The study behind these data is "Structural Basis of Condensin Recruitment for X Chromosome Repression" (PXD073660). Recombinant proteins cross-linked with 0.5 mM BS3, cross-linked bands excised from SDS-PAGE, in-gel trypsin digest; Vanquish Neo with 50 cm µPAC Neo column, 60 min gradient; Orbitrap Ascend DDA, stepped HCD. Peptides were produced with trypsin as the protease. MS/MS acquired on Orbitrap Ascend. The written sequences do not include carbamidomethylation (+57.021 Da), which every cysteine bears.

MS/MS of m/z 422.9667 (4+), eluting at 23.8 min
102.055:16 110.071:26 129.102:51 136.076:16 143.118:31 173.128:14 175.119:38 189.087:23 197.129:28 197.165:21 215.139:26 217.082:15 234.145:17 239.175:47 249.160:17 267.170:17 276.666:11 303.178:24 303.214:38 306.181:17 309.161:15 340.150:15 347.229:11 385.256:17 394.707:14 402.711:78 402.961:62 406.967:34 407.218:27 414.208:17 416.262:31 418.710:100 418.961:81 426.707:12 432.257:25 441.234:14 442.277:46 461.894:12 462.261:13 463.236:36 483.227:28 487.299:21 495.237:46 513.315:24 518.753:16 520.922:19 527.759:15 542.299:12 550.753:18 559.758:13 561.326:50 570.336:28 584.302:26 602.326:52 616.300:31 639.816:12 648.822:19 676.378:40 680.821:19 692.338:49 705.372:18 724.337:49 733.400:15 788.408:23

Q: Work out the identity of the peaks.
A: 175.119 (y1) | 303.214 (y2) | 432.257 (y3) | 705.372 (y5) | 426.707 (y6(2+)) | 495.237 (y7(2+)) | 559.758 (y8(2+)) | 616.300 (y9(2+)) | 680.821 (y10(2+)) | 724.337 (y11(2+)) | 483.227 (y11(3+)) | 520.922 (y12(3+)) | 788.408 (y6-64) | 394.707 (y6-64(2+)) | 463.236 (y7-64(2+)) | 527.759 (y8-64(2+)) | 550.753 (y8-18(2+)) | 584.302 (y9-64(2+)) | 648.822 (y10-64(2+)) | 692.338 (y11-64(2+)) | 441.234 (b4-17) | 406.967 (precursor-64(4+)) | 418.710 (precursor-17(4+)) | 102.055 (immonium E) | 110.071 (immonium H) | 407.218 (precursor-64(4+) 13C) | 418.961 (precursor-17(4+) 13C)

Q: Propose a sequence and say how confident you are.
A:
1. KLSELEHM(+15.99)CLEKR (prob. 0.99)

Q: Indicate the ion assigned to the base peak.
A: The ion precursor-17(4+) gives the peak at m/z 418.710; it corresponds to the whole peptide after loss of ammonia.

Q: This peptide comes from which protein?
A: Chromosome condensation protein dpy-27 (dpy-27, P48996), residues 952 to 964.

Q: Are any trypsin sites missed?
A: n = 2; after K1 and K12.